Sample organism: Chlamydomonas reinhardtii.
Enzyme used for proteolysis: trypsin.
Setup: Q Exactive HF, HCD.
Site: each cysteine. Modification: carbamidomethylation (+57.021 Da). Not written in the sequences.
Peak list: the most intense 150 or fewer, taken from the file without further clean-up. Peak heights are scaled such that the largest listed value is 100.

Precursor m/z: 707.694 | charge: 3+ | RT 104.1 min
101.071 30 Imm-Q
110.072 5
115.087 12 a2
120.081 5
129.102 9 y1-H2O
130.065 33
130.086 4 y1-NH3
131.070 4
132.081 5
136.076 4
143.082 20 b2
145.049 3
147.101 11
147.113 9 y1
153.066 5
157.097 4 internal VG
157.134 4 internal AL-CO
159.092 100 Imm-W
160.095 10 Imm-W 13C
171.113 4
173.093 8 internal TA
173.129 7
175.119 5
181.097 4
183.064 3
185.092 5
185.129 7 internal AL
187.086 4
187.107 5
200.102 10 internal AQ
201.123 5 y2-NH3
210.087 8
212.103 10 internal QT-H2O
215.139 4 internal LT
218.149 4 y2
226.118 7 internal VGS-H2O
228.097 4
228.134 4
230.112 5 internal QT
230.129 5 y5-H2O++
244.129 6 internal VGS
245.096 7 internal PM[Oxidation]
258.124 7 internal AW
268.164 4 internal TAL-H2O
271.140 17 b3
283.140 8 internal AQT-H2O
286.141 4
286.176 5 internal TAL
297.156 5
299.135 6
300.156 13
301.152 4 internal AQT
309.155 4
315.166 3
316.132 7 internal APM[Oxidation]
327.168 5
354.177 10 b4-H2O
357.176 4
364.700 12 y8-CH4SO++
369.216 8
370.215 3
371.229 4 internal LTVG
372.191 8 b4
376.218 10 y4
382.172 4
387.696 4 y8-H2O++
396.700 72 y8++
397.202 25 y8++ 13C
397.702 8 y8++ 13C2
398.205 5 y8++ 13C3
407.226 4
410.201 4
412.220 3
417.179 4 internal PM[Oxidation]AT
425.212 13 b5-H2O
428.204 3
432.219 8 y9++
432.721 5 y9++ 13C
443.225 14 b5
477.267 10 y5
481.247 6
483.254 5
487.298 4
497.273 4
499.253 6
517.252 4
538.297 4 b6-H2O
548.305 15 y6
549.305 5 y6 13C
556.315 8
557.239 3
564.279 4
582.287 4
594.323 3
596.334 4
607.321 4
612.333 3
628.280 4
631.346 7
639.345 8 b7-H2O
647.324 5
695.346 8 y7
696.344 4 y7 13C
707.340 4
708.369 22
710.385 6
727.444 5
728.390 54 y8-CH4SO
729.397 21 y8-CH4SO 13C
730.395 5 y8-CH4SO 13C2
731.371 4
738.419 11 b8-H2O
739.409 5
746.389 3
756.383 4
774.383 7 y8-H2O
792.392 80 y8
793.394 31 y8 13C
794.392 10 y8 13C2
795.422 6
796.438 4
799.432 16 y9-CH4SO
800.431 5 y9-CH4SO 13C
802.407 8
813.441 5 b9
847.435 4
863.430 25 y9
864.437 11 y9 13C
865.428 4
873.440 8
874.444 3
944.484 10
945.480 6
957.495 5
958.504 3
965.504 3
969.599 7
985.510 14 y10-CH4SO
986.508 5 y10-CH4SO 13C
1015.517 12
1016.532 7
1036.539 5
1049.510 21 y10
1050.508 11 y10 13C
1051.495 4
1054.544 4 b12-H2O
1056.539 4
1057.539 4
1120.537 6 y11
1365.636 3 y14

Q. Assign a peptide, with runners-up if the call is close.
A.
- AAQTALTVGSTAWAPM[Oxidation]ATGTAK [99%]

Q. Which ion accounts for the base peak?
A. The peak at m/z 159.092 is the ion Imm-W, which here means the immonium ion of tryptophan.

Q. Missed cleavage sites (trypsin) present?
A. No site was missed.